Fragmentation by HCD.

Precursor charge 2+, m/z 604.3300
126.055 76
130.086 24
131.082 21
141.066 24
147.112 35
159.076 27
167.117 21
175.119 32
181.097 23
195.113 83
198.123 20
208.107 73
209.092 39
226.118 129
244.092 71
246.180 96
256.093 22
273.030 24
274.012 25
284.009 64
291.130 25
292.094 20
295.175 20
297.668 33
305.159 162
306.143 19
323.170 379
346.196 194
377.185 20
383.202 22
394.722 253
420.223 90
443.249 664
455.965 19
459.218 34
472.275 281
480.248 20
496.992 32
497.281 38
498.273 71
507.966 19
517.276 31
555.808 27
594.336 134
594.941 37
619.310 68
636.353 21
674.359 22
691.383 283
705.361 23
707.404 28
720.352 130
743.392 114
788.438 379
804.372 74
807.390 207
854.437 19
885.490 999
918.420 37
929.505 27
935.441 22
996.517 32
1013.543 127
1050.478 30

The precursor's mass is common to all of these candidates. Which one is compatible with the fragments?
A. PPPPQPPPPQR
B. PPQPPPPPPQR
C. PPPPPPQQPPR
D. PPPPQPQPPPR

Candidate B: PPQPPPPPPQR. Looking at matched b and y ions, we get 10 for A, 16 for B, 5 for C and 9 for D.

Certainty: very strong
Peak assignments: {"a2": 167.117, "y1": 175.119, "b2": 195.113, "PQ-28 internal": 198.123, "PQ internal": 226.118, "a3": 295.175, "y5^2+": 297.668, "b3-18": 305.159, "b3-17": 306.143, "b3": 323.170, "y6^2+": 346.196, "y3-17": 383.202, "y7^2+": 394.722, "b4": 420.223, "y8^2+": 443.249, "y4-17": 480.248, "y4": 497.281, "b5": 517.276, "y10^2+": 555.808, "y5": 594.336, "y6-17": 674.359, "y6": 691.383, "y7": 788.438, "y8": 885.490, "y9-17": 996.517, "y9": 1013.543}
Probable second peptide in the scan: GTDQSTM[Oxidation]PEVK, charge 2, m/z 604.77; its peaks: y1 147.112, b2 159.076, y2 246.180, y4 472.275, y5 619.310, y6 720.352, y7 807.390, y8 935.441, y9 1050.478